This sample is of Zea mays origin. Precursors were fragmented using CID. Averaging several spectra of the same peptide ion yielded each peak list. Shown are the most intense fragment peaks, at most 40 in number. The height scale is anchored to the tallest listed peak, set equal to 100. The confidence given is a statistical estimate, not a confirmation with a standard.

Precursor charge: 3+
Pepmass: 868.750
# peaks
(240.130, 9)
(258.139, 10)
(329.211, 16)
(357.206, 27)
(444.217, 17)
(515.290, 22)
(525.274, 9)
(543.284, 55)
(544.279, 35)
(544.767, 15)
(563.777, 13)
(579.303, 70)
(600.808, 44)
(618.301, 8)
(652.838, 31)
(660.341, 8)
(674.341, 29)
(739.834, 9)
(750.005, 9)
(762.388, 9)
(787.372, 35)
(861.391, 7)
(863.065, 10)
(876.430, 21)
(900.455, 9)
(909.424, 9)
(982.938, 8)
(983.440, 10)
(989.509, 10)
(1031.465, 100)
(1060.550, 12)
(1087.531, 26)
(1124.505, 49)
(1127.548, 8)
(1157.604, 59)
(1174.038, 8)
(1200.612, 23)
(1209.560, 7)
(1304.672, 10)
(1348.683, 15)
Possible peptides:
1) VSAVWPGWGHASENPELPDALDEK (90%)
Modifications: none | Calculated monoisotopic mass: 2603.2292 Da | Intensity explained: 54% | Residues the ladder does not order: V1-S2, G7-W8, G9-N14, P15-E16, P18-K24
Fragment annotation:
240.130  b3-H2O
258.139  b3
329.211  a4
357.206  b4
444.217  int(SAVW)
515.290  a5
525.274  b5-H2O
543.284  b5
544.279  b5 13C
563.777  y10++
739.834  b14++
787.372  y7
861.391  y16++
863.065  precursor-NH3+++
900.455  y8
909.424  b17++
982.938  y18++
983.440  y18++ 13C
1031.465  y19++
1124.505  y20++
1174.038  y21++
1209.560  y22++